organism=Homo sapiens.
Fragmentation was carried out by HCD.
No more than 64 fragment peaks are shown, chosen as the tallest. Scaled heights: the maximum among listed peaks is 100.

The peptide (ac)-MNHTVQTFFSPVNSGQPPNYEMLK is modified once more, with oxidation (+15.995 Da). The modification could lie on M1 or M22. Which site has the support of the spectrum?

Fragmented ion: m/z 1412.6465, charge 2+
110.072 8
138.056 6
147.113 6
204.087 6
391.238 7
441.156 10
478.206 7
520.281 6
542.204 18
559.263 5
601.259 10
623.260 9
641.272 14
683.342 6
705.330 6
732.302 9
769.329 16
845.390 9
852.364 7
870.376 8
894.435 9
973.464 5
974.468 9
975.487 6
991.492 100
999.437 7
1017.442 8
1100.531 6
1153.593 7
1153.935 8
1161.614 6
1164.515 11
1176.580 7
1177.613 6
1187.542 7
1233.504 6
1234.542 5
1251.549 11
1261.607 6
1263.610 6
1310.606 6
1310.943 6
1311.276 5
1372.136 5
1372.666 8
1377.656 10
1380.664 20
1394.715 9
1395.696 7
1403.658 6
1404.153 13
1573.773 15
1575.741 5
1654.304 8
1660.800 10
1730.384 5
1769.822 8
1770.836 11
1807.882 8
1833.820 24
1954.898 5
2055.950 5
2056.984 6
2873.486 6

So it is M1: (ac)-M(ox)NHTVQTFFSPVNSGQPPNYEMLK. On the basis of b4 at 542.204, y8 at 991.492 and b16 at 1833.820, the site that fits is M1, not M22.

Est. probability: 0.90
Fragment ions:
147.113: y1
391.238: y3
520.281: y4
683.342: y5
894.435: y7
991.492: y8
1176.580: y10
1263.610: y11
1377.656: y12
1573.773: y14
1660.800: y15
1807.882: y16
441.156: b3
542.204: b4
641.272: b5
769.329: b6
870.376: b7
1017.442: b8
1164.515: b9
1251.549: b10
1833.820: b16
974.468: y8-NH3
478.206: b4-CH4SO
623.260: b5-H2O
705.330: b6-CH4SO
852.364: b7-H2O
999.437: b8-H2O
1187.542: b10-CH4SO
1769.822: b16-CH4SO
1380.664: prec-CH4SO(2+)
1403.658: prec-H2O(2+)
1404.153: prec-NH3(2+)
601.259: PPNYE internal
732.302: PPNYEM internal
110.072: H immonium
1770.836: b16-CH4SO isotope